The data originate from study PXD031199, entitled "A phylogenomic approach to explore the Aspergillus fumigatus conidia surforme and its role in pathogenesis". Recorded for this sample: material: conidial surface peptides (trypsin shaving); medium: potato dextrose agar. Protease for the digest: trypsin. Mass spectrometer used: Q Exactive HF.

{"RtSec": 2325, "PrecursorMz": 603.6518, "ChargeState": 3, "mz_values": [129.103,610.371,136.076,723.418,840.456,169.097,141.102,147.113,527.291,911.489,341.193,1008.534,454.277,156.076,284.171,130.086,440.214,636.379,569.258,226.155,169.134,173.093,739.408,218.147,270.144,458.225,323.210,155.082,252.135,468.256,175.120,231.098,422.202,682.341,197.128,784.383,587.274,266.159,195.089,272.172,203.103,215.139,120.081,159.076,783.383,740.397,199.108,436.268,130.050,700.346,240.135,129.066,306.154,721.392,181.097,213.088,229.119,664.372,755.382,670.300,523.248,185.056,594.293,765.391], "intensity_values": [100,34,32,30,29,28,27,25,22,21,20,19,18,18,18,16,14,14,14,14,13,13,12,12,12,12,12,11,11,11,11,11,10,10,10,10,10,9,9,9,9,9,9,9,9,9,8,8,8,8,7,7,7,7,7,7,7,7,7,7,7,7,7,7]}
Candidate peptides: {"EAKEEITPATEGVLGHK": 0.99}
Chemical formula: C78H129N21O28; Calculated mass: 1807.9316 Da; Backbone bonds with an ion: 12 of 16; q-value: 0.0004; Measured neutral mass: 1807.934 Da; Specificity: one end was not made by the enzyme; Residues the ladder does not order: E1-E4, G12-V13
Interpreted peaks:
ion	m/z
y1-H2O	129.103
y6	610.371
y8	840.456
y1	147.113
y9	911.489
y3	341.193
y10	1008.534
y4	454.277
y2	284.171
y1-NH3	130.086
b4-H2O	440.214
b5-H2O	569.258
a2	173.093
y7	739.408
internal TPA	270.144
b4	458.225
internal TPA-H2O	252.135
b6-H2O	682.341
b7-NH3	784.383
b5	587.274
y2-H2O	266.159
b7-H2O	783.383
y4-H2O	436.268
b6	700.346
y7-H2O	721.392